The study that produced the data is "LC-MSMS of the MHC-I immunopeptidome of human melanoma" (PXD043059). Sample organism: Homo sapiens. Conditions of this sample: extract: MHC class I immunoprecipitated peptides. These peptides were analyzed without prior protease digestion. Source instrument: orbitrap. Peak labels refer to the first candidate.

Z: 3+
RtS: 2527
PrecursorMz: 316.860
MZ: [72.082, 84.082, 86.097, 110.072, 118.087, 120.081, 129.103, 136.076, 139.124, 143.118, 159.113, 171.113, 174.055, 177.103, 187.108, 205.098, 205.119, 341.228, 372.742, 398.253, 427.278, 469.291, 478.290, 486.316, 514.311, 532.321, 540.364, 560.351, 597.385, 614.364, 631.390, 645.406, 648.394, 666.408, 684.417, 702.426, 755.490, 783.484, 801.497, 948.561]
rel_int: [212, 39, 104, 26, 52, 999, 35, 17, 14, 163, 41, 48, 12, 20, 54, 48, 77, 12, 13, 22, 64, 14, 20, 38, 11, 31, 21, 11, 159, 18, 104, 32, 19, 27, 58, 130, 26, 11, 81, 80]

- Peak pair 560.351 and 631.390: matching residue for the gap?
  Peak-to-peak difference 71.039; matches alanine (A), residue mass 71.037.

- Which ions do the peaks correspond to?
  118.087 (y1), 205.119 (y2), 560.351 (y5), 631.390 (y6), 372.742 (y7++), 801.497 (y8), 205.098 (b2), 187.108 (y2-H2O), 614.364 (y6-NH3), 783.484 (y8-H2O), 177.103 (a2), 948.561 (parent), 143.118 (internal GL-CO), 171.113 (internal GL), 341.228 (internal LAR), 398.253 (internal GLAR), 427.278 (internal ARAK), 72.082 (imm(V)), 84.082 (imm(K-NH3)), 86.097 (imm(L/I)), 120.081 (imm(F))

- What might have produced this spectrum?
  FGLARAKSV (99%)

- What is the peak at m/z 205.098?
  Peak at m/z 205.098, assigned b2: the first 2 residues (FG), charge 1+.

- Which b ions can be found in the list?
  b2.